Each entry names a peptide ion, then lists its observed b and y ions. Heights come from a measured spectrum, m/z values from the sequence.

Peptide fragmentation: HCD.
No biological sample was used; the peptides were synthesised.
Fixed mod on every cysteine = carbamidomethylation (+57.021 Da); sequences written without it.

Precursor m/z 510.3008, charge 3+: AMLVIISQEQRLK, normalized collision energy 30
[147.113,9] (y1) / [203.085,45] (b2) / [260.197,2] (y2) /
[316.169,16] (b3) / [401.233,4] (y6 2+) / [415.237,3] (b4) /
[416.298,3] (y3) / [444.749,17] (y7 2+) / [501.291,31] (y8 2+) /
[528.321,1] (b5) / [544.357,8] (y4) / [557.833,77] (y9 2+) /
[607.367,70] (y10 2+) / [663.909,100] (y11 2+) / [673.399,8] (y5) /
[729.429,9] (y12 2+) / [801.458,8] (y6) / [888.490,42] (y7) /
[985.539,2] (b9) / [1001.574,23] (y8) / [1114.658,8] (y9)

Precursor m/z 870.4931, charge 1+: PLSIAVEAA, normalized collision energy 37
[161.092,1] (y2) / [211.144,54] (b2) / [298.176,100] (b3) /
[411.260,19] (b4) / [482.297,24] (b5) / [581.366,3] (b6) /
[710.408,1] (b7)

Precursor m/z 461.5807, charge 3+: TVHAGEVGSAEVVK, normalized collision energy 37
[147.113,55] (y1) / [173.128,29] (y3 2+) / [201.123,15] (b2) /
[233.624,2] (b5 2+) / [246.181,70] (y2) / [273.168,2] (y5 2+) /
[298.145,8] (b6 2+) / [316.684,4] (y6 2+) / [338.182,90] (b3) /
[345.250,37] (y3) / [409.219,30] (b4) / [466.241,46] (b5) /
[474.292,38] (y4) / [545.329,46] (y5) / [595.283,100] (b6) /
[632.361,28] (y6) / [689.383,65] (y7) / [694.352,6] (b7) /
[751.373,5] (b8) / [788.451,3] (y8) / [838.405,1] (b9) /
[909.442,1] (b10)

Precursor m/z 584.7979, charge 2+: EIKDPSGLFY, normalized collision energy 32
[182.081,100] (y1) / [243.134,4] (b2) / [329.150,100] (y2) /
[371.229,2] (b3) / [442.234,9] (y3) / [486.256,15] (b4) /
[683.340,8] (y6) / [727.362,36] (b7) / [840.446,77] (b8) /
[926.462,26] (y8) / [987.515,14] (b9)

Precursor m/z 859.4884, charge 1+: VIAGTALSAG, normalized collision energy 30
[213.160,30] (b2) / [234.108,13] (y3) / [284.197,25] (b3) /
[341.218,8] (b4) / [347.193,9] (y4) / [418.230,5] (y5) /
[442.266,31] (b5) / [513.303,100] (b6) / [626.387,26] (b7) /
[647.336,9] (y8) / [713.419,5] (b8)

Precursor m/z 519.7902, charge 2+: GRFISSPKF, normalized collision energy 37
[166.086,8] (y1) / [214.130,7] (b2) / [294.181,7] (y2) /
[361.198,5] (b3) / [391.234,8] (y3) / [437.251,1] (b8 2+) /
[474.282,10] (b4) / [561.314,16] (b5) / [565.298,1] (y5) /
[648.346,100] (b6) / [745.399,1] (b7) / [873.494,4] (b8)

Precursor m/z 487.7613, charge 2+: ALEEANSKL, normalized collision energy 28
[132.102,8] (y1) / [185.128,50] (b2) / [260.197,7] (y2) /
[314.171,6] (b3) / [347.229,8] (y3) / [395.701,3] (y7 2+) /
[443.214,3] (b4) / [452.243,6] (y8 2+) / [461.272,10] (y4) /
[532.309,22] (y5) / [661.352,37] (y6) / [715.326,1] (b7) /
[790.394,100] (y7) / [843.421,2] (b8) / [903.478,5] (y8)

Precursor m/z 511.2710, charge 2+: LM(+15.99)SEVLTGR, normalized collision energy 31
[175.119,4] (y1) / [232.140,4] (y2) / [261.127,19] (b2) /
[333.188,9] (y3) / [348.159,3] (b3) / [446.272,17] (y4) /
[454.729,6] (y8 2+) / [477.201,3] (b4) / [545.341,19] (y5) /
[674.383,12] (y6) / [761.415,100] (y7) / [908.451,8] (y8)

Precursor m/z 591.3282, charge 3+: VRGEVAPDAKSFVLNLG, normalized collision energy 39
[189.123,34] (y2) / [256.177,7] (b2) / [303.166,2] (y3) /
[306.677,1] (b6 2+) / [313.198,2] (b3) / [412.717,2] (b8 2+) /
[416.250,2] (y4) / [442.241,43] (b4) / [448.235,2] (b9 2+) /
[512.283,2] (b10 2+) / [532.293,2] (y10 2+) / [541.309,48] (b5) /
[555.799,16] (b11 2+) / [612.346,100] (b6) / [629.333,10] (b12 2+) /
[665.872,3] (y13 2+) / [678.867,4] (b13 2+) / [709.399,3] (b7) /
[792.431,3] (b15 2+) / [824.426,82] (b8) / [895.463,43] (b9) /
[1023.558,12] (b10)

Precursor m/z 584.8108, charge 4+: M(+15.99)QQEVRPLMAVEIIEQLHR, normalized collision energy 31
[156.593,3] (y2 2+) / [175.119,33] (y1) / [276.101,18] (b2) /
[312.178,28] (y2) / [341.685,5] (y5 2+) / [394.690,4] (b6 2+) /
[398.227,25] (y6 2+) / [425.262,23] (y3) / [454.769,13] (y7 2+) /
[499.758,8] (b8 2+) / [519.291,13] (y8 2+) / [533.202,5] (b4) /
[553.320,49] (y4) / [565.278,17] (b9 2+) / [600.797,71] (b10 2+) /
[602.014,11] (y15 3+) / [604.343,6] (y10 2+) / [645.028,19] (y16 3+) /
[650.331,41] (b11 2+) / [669.864,5] (y11 2+) / [682.363,100] (y5) /
[687.714,24] (y17 3+) / [714.852,63] (b12 2+) / [726.406,12] (y12 2+) /
[730.400,10] (y18 3+) / [771.394,20] (b13 2+) / [774.932,8] (y13 2+) /
[795.447,60] (y6) / [1037.574,14] (y8)

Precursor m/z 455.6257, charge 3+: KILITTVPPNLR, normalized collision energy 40
[175.119,46] (y1) / [242.186,3] (b2) / [250.153,11] (y4 2+) /
[288.203,11] (y2) / [298.679,36] (y5 2+) / [355.270,9] (b3) /
[402.246,10] (y3) / [468.354,6] (b4) / [499.299,79] (y4) /
[569.402,3] (b5) / [596.352,100] (y5) / [670.450,6] (b6) /
[695.420,3] (y6) / [796.468,2] (y7)

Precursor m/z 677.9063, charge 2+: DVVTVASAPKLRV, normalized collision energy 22
[215.103,47] (b2) / [274.187,10] (y2) / [314.171,43] (b3) /
[385.748,2] (y7 2+) / [387.271,5] (y3) / [415.219,50] (b4) /
[421.266,9] (y8 2+) / [470.801,23] (y9 2+) / [514.287,25] (b5) /
[515.366,2] (y4) / [521.324,90] (y10 2+) / [570.859,100] (y11 2+) /
[585.324,28] (b6) / [612.419,72] (y5) / [619.367,26] (b12 2+) /
[620.393,17] (y12 2+) / [672.356,7] (b7) / [683.456,23] (y6) /
[743.393,4] (b8) / [770.488,55] (y7) / [841.525,89] (y8) /
[940.594,23] (y9) / [1041.641,30] (y10) / [1081.625,3] (b11)